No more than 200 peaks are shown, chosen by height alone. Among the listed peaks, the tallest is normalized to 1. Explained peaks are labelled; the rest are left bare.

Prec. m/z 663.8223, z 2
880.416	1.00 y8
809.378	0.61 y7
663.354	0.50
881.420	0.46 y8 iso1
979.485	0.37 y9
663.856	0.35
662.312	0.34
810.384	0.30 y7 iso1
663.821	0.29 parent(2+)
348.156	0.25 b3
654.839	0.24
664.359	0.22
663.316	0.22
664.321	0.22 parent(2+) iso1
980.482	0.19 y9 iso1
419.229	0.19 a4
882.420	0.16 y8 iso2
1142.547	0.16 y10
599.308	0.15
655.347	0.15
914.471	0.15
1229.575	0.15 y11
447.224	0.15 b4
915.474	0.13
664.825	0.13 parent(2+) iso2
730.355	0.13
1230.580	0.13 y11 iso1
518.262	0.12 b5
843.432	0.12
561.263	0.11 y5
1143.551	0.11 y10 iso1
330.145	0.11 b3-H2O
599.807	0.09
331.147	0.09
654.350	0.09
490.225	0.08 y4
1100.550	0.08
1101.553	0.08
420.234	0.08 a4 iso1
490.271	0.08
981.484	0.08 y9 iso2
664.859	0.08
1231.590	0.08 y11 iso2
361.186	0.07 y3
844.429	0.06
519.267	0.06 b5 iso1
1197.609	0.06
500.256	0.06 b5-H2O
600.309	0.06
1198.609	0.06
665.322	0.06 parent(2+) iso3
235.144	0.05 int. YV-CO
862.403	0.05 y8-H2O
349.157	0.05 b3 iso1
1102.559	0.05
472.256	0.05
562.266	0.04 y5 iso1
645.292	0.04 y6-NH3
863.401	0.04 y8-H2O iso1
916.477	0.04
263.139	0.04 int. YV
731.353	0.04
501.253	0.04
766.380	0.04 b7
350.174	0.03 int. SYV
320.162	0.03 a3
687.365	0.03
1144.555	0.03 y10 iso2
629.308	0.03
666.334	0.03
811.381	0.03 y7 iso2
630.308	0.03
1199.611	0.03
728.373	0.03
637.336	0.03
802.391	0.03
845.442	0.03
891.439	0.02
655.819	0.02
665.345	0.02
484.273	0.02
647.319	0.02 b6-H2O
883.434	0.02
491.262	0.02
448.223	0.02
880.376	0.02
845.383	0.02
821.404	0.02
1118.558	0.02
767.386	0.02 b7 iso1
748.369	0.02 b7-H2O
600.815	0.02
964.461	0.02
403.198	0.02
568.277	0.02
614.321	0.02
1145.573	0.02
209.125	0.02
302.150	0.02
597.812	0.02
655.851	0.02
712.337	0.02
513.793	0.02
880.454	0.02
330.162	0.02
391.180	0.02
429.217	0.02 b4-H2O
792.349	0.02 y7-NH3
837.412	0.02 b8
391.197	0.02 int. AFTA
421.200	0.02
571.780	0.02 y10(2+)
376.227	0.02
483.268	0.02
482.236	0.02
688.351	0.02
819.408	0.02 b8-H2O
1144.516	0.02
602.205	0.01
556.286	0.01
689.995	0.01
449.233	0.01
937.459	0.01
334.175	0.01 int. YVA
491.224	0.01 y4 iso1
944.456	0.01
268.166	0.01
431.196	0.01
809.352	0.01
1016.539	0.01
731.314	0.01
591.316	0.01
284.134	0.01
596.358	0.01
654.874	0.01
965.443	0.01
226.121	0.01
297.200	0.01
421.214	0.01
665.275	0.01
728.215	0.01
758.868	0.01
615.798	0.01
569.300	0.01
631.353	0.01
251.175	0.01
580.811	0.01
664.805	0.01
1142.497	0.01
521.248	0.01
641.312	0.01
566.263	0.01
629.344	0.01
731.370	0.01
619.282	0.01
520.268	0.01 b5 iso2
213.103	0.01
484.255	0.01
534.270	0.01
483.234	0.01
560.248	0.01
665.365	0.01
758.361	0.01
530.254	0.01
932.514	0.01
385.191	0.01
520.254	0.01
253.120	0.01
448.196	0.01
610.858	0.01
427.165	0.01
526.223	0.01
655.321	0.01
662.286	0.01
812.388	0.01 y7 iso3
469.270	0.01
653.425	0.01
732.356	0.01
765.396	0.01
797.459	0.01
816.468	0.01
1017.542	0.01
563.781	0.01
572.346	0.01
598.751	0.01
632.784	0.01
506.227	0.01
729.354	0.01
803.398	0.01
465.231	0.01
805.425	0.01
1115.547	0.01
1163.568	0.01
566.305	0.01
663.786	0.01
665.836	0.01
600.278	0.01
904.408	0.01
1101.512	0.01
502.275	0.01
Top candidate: PSYVAFTAEGER (99%)
Precursor mass error: +3.7 ppm
Matched intensity: 54%
Measured neutral mass: 1325.630 Da

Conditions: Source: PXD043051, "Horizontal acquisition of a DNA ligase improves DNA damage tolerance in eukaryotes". Organism of origin: Adineta vaga. The sample: material: whole animal soluble protein extract. Enzymatic digestion was performed using trypsin. Instrument = timsTOF Pro.